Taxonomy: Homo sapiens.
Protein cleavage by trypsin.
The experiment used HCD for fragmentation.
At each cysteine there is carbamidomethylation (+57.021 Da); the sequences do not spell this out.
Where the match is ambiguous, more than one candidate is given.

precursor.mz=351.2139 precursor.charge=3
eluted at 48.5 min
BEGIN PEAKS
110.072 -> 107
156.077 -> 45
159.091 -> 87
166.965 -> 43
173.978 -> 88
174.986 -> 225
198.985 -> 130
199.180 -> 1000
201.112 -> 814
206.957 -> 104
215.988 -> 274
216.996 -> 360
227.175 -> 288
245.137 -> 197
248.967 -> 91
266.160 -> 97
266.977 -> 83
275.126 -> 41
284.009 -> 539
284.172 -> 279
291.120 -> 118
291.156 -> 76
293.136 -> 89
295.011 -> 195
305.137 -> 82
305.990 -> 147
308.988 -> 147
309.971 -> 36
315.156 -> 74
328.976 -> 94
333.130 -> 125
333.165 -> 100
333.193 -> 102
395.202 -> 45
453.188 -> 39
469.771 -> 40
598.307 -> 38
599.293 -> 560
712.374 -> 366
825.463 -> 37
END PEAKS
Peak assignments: y2 +HK = 284.17; y4 +WQ(+0.98) = 599.29; y5 +I = 712.37; y6 +L = 825.46; y7^2 +L = 469.77; b2 +LL = 227.18; y2-18 = 266.16; y3-18 = 395.20; a2 = 199.18; WQ(+0.98)H internal = 453.19; Imm-H = 110.07; Imm-W = 159.09
Rank 1: LLLIWQ(+0.98)HK
Assignment confidence: very high
Modifications: deamidation on Q6 | Formula: C52H82N12O11 | Precursor mass error: -2.6 ppm | Explained intensity: 40% | Cleavages seen: 5 of 7 | From protein: E3 ubiquitin-protein ligase UBR4 (UBR4, Q5T4S7) | Residues: 760-767 | Species: Homo sapiens | Order not shown by the fragments: W5-Q6, H7-K8